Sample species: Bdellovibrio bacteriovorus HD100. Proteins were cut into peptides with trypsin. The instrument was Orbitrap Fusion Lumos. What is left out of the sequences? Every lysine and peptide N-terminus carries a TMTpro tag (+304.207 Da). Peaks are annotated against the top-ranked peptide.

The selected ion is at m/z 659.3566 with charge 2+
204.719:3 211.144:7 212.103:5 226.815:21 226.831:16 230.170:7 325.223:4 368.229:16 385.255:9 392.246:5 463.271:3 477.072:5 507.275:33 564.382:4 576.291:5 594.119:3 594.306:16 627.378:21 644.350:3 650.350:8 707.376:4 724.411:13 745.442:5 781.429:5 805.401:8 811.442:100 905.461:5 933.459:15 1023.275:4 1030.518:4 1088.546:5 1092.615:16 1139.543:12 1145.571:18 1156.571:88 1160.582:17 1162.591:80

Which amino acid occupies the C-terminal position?
R, that is, arginine.

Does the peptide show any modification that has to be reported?
No.

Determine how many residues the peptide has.
Peptide length = 9 residues.

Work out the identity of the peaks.
385.26: y3; 724.41: y6; 811.44: y7; 392.25: b1; 507.28: b2; 594.31: b3; 805.40: b5; 933.46: b6; 1030.52: b7; 368.23: y3-NH3; 707.38: y6-NH3; 576.29: b3-H2O; 905.46: a6; 650.35: prec-H2O(2+)

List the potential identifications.
SDSPNQPLR
Certainty: high

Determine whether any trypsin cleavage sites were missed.
There are none.